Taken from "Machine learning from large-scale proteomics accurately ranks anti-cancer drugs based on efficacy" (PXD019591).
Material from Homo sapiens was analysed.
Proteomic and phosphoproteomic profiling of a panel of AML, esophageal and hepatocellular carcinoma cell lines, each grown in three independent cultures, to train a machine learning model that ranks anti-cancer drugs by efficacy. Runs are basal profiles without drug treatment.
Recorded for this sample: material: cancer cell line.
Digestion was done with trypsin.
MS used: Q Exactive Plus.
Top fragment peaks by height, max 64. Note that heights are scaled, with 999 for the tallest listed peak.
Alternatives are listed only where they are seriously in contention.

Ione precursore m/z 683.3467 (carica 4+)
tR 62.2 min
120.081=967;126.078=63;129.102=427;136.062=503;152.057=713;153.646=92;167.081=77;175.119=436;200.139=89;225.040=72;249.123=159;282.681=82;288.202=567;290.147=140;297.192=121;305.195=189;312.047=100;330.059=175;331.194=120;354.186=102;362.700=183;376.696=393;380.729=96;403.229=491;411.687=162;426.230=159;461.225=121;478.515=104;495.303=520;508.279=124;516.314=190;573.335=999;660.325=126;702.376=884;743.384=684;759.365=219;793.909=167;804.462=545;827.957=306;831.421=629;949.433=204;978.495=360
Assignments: immonium F 120.08, a2 129.10, y1 175.12, AK internal 200.14, y2 290.15, PAK internal 297.19, b7-H3PO4²⁺ 376.70, y3 403.23, b8-H3PO4²⁺ 426.23, b5-H3PO4 495.30, PPLAE internal 508.28, y4 516.31, y5 573.34, y6 702.38, y13²⁺ 743.38, b16-H3PO4²⁺ 827.96, y7 831.42, b8 949.43, y8 978.50
First choice: VGRLS[Phospho]PC[Carbamidomethyl]VPAKPPLAEFEEGLLDR
Estimated confidence: 99%
Modified residues: phosphorylation on S5 and carbamidomethylation on C7 | Matched intensity: 63% | Bonds covered: 10 of 23